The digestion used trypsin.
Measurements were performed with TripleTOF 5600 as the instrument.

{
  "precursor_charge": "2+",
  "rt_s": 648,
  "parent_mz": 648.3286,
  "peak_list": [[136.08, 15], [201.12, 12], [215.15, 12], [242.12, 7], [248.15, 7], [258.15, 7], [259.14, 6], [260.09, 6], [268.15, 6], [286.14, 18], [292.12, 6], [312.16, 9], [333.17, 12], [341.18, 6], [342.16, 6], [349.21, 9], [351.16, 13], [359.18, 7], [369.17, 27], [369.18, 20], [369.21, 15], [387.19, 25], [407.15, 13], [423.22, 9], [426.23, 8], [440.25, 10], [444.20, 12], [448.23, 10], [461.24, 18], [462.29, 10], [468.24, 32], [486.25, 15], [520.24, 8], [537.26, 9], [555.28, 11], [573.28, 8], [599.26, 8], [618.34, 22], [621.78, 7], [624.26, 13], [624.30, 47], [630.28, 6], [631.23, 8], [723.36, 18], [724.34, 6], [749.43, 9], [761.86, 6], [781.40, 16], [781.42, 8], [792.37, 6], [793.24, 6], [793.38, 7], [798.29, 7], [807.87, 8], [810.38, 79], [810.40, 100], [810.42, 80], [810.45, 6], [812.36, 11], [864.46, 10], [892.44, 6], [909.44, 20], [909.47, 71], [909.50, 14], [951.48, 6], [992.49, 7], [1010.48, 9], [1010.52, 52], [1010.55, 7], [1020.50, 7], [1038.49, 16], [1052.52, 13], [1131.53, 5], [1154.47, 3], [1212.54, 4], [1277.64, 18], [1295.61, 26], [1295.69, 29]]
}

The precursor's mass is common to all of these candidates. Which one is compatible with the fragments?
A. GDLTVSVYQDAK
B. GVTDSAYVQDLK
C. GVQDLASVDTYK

GDLTVSVYQDAK, candidate A.

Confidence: confident, 99%
Assignments: 136.08 [Y immonium], 201.12 [y2-NH3+], 286.14 [b3+], 333.17 [y3+], 369.18 [b4-H2O+], 387.19 [b4+], 407.15 [YQD internal], 444.20 [y4-NH3+], 461.24 [y4+], 468.24 [b5-H2O+], 486.25 [b5+], 555.28 [b6-H2O+], 573.28 [b6+], 624.30 [y5+], 723.36 [y6+], 793.38 [y7-NH3+], 810.40 [y7+], 892.44 [y8-NH3+], 909.47 [y8+], 992.49 [y9-H2O+], 1010.52 [y9+], 1131.53 [b11-H2O+]